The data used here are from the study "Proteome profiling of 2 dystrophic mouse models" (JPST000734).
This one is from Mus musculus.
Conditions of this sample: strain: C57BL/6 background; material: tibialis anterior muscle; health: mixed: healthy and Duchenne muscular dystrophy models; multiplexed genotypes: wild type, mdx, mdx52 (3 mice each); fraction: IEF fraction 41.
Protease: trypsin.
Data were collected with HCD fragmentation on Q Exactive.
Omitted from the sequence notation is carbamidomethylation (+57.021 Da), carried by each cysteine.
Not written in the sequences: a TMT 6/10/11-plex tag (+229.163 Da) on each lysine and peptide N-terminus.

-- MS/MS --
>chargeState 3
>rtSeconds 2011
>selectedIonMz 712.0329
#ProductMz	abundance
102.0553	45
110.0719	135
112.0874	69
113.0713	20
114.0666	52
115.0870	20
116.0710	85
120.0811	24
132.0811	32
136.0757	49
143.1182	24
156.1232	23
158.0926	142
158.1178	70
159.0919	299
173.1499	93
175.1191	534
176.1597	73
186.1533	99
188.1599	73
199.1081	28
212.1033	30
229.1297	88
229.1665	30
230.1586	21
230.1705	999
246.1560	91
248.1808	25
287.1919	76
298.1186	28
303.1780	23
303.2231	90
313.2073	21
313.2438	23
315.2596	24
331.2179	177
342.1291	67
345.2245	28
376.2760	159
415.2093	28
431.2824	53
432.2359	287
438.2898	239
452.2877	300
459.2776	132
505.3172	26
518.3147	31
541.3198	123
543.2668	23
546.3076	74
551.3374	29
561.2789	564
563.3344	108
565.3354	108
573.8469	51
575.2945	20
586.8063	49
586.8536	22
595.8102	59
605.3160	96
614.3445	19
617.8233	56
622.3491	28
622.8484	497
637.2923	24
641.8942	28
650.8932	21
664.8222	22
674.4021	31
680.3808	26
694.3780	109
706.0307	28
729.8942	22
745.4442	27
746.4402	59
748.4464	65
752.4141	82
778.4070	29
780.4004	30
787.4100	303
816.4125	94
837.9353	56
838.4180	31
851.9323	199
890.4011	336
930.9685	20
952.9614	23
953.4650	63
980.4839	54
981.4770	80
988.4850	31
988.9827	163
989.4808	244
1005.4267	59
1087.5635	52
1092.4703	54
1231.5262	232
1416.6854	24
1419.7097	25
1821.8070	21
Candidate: TQSKPEDE(+14.02)ADEWAR (90%)
Modified residues: methylation on E8
Formula: C86[13C]8H146N22[15N]2O32
Theoretical neutral mass: 2133.0744 Da
Explained intensity: 62%
Bond coverage: 12 of 13
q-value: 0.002
Measured neutral mass: 2133.077 Da
Stretches of unproven order: P5-E6
Marked peaks: 175.1191 y1 | 246.1560 y2 | 432.2359 y3 | 561.2789 y4 | 890.4011 y7 | 1005.4267 y8 | 1231.5262 y10 | 838.4180 y12(2+) | 331.2179 b1 | 459.2776 b2 | 546.3076 b3 | 452.2877 b4(2+) | 565.3354 b6(2+) | 622.8484 b7(2+) | 694.3780 b8(2+) | 729.8942 b9(2+) | 787.4100 b10(2+) | 851.9323 b11(2+) | 980.4839 b13(2+) | 158.0926 y1-17 | 229.1297 y2-17 | 415.2093 y3-17 | 543.2668 y4-18 | 778.4070 b10-18(2+) | 303.2231 a1 | 431.2824 a2 | 518.3147 a3 | 706.0307 prec-18(3+) | 342.1291 int PED | 102.0553 Imm-E | 112.0874 Imm-R-17 | 159.0919 Imm-W | 230.1705 intact tag